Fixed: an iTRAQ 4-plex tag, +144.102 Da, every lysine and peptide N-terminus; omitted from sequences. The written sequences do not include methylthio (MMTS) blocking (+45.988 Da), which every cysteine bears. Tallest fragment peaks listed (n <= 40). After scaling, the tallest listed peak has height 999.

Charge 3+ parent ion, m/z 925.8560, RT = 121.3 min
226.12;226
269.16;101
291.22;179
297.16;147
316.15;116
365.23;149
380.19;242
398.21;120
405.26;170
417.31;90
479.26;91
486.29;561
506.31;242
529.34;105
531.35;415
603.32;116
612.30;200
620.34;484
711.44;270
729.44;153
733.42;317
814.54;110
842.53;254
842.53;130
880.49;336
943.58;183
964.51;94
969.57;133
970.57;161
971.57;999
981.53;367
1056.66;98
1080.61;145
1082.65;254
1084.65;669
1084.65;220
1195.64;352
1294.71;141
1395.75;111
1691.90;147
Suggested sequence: KNPTLEIPAGATVDVTFINTNK
Match probability: 0.99
Modified residues: only the fixed ones | Molecular formula: C116[13C]9H207N30[15N]3O37 | Precursor error: -3.0 ppm | Bonds covered: 17 of 21 | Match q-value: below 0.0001 | From protein: Rusticyanin (rus, B7JAQ0) | Protein positions: 92-113 | Measured neutral mass: 2774.546 Da | Residues the ladder does not order: P3-T4, P8-A11
Ion assignments: 291.22: y1+ | 297.16: int PAGA | 365.23: b4++ | 405.26: y2+ | 417.31: b1+ | 486.29: b6++ | 506.31: y3+ | 531.35: b2+ | 603.32: y4-NH3+ | 620.34: y4+ | 711.44: b4-H2O+ | 729.44: b4+ | 733.42: y5+ | 814.54: a5+ | 842.53: b5+ | 880.49: y6+ | 943.58: a6+ | 964.51: y7-NH3+ | 971.57: b6+ | 981.53: y7+ | 1056.66: a7+ | 1080.61: y8+ | 1084.65: b7+ | 1195.64: y9+ | 1294.71: y10+ | 1395.75: y11+ | 1691.90: y15+

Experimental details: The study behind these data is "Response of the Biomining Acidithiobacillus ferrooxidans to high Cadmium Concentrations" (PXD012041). The material is from Acidithiobacillus ferrooxidans ATCC 53993. Conditions of this sample: strain: ATCC 53993; material: cells; itraq mix: control (114), adapted to 100 mM CdSO4 (115), 60 min shock in 75 mM CdSO4 (116). Peptides were produced with trypsin as the protease. The experiment used TripleTOF 5600 as its mass spectrometer.